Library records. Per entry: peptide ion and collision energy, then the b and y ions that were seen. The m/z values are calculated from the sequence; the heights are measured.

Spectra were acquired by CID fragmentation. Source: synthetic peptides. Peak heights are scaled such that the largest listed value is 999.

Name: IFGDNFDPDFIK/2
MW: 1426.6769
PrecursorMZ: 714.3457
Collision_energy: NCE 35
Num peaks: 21
260.197 30 y2
261.160 140 b2
318.181 30 b3
407.265 70 y3
433.208 70 b4
522.292 10 y4
547.251 70 b5
584.269 30 y10++
619.345 759 y5
657.804 500 y11++
694.320 90 b6
734.372 390 y6
809.346 390 b7
881.440 250 y7
995.483 220 y8
1021.426 60 b9
1110.510 100 y9
1167.532 999 y10
1168.495 529 b10
1281.579 90 b11
1314.600 40 y11

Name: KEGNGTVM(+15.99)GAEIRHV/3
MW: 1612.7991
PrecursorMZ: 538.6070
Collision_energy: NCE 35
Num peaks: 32
255.145 54 y2
258.145 36 b2
262.669 109 y4++
327.190 18 y5++
343.677 18 b7++
362.709 54 y6++
391.219 182 y7++
411.246 182 y3
417.195 36 b8++
429.209 54 b4
445.705 109 b9++
464.737 345 y8++
481.224 109 b10++
486.231 36 b5
514.271 164 y9++
524.330 345 y4
564.795 18 y10++
587.278 91 b6
593.306 73 y11++
650.327 54 y12++
653.373 490 y5
678.838 418 y13++
680.338 182 b13++
686.347 272 b7
724.410 109 y6
743.359 999 y14++
748.867 509 b14++
781.432 436 y7
833.382 54 b8
890.404 73 b9
928.467 109 y8
1090.483 54 b11

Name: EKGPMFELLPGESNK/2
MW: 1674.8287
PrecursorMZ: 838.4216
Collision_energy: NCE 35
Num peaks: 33
315.166 20 b3
348.188 70 y3
412.219 20 b4
477.230 30 y4
523.273 10 b9++
534.252 50 y5
567.295 20 y10++
571.799 10 b10++
600.310 10 b11++
631.305 999 y6
632.816 70 y11++
664.831 50 b12++
681.342 30 y12++
690.328 60 b6
708.347 50 b13++
709.853 80 y13++
744.389 290 y7
765.369 110 b14++
773.900 280 y14++
819.371 70 b7
857.473 160 y8
932.455 70 b8
986.515 180 y9
1045.539 390 b9
1133.584 140 y10
1142.591 20 b10
1199.613 10 b11
1264.624 30 y11
1328.656 60 b12
1361.677 80 y12
1415.688 30 b13
1418.698 220 y13
1529.730 40 b14

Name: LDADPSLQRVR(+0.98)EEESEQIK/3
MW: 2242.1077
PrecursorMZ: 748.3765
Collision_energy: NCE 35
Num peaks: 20
229.118 30 b2
300.155 20 b3
415.182 130 b4
574.775 40 y9++
599.267 10 b6
604.330 30 y5
624.309 20 y10++
702.360 40 y11++
712.351 20 b7
733.373 90 y6
766.389 60 y12++
820.400 10 b14++
822.931 10 y13++
840.410 10 b8
866.447 50 y14++
914.974 999 y15++
972.487 140 y16++
1008.006 330 y17++
1049.008 10 b18++
1065.519 70 y18++